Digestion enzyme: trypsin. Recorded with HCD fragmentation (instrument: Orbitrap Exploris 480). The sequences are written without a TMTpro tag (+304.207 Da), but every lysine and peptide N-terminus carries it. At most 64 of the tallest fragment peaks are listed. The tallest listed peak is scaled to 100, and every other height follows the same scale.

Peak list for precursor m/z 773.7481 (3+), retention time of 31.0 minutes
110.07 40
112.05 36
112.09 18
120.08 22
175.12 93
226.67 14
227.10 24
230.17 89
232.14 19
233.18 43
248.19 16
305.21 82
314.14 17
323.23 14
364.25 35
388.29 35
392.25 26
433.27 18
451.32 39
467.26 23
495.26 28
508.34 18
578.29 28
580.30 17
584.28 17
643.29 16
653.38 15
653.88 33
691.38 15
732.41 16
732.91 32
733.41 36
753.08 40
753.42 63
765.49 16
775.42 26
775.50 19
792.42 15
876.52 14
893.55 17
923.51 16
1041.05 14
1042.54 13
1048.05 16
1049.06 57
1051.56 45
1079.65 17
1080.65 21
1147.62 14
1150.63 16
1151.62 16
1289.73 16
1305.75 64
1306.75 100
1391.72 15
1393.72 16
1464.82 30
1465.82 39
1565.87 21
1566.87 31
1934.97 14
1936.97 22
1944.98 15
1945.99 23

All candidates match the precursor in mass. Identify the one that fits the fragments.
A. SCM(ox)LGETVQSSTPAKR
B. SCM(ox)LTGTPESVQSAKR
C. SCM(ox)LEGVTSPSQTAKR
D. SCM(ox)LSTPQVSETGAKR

The answer is B. Matching b and y ions: 4 for A, 9 for B, 3 for C and 3 for D.

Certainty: confident
Fragment annotation:
- 1306.75: y(9) isotope
- 175.12: y(1)
- 305.21: cleaved tag
- 1305.75: y(9)
- 364.25: a(1)
- 578.29: b(3)-CH4SO
- 495.26: b(2)
- 392.25: b(1)
- 467.26: a(2)
- 1080.65: y(7) isotope
- 112.09: R-NH3 immonium
- 893.55: y(5)
- 1079.65: y(7)
- 732.41: y(11)++
- 765.49: y(4)
- 691.38: b(4)-CH4SO
- 792.42: b(5)-CH4SO
- 653.38: y(9)++
- 876.52: y(5)-NH3